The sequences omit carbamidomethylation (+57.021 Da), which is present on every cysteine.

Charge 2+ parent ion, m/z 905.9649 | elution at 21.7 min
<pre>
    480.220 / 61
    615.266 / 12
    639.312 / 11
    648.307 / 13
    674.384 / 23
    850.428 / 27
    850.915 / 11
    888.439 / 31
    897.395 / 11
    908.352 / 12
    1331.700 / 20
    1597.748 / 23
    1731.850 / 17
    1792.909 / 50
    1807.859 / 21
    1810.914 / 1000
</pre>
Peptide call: LHGGDPANFLDVGGGASVK (60%); alternatively other (40%)
Precursor neutral mass: 1809.915 Da
Identified fragments: 674.384 -> y8 | 1331.700 -> y14 | 480.220 -> b5 | 648.307 -> b7 | 1810.914 -> parent

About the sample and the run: Protease: trypsin. Instrument = timsTOF Pro.